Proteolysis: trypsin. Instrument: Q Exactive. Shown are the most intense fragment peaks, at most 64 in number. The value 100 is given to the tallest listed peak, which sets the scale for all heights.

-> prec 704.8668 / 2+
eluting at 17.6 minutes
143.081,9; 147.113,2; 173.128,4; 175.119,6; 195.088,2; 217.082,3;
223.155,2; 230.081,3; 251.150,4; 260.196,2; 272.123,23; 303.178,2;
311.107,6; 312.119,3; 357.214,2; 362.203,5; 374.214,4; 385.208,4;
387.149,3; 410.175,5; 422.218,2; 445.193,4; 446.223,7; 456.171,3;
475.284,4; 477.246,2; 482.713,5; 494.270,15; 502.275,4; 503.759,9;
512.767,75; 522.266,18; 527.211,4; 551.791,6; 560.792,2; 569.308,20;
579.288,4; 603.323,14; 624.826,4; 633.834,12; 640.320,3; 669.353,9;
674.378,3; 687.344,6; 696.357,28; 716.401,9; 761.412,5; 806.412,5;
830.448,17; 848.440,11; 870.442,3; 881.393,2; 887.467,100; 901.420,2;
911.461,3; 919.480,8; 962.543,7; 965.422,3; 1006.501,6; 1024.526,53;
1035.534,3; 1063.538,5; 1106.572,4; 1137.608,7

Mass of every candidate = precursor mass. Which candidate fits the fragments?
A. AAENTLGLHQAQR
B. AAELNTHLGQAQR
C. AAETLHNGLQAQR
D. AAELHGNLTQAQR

Candidate D, AAELHGNLTQAQR. b and y ions matched: 12 for A, 15 for B, 12 for C and 22 for D.

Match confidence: 0.99
Peak identities: 143.081 -> b2; 175.119 -> y1; 195.088 -> int HG; 223.155 -> int LH-CO; 251.150 -> int LH; 272.123 -> b3; 303.178 -> y2; 357.214 -> a4; 374.214 -> y3; 385.208 -> b4; 494.270 -> a5; 502.275 -> y4; 503.759 -> y9-H2O++; 512.767 -> y9++; 522.266 -> b5; 560.792 -> y10-NH3++; 569.308 -> y10++; 579.288 -> b6; 603.323 -> y5; 624.826 -> y11-H2O++; 633.834 -> y11++; 669.353 -> y12++; 696.357 -> prec-NH3++; 716.401 -> y6; 806.412 -> b8; 830.448 -> y7; 870.442 -> y8-NH3; 887.467 -> y8; 1024.526 -> y9; 1035.534 -> b10; 1106.572 -> b11; 1137.608 -> y10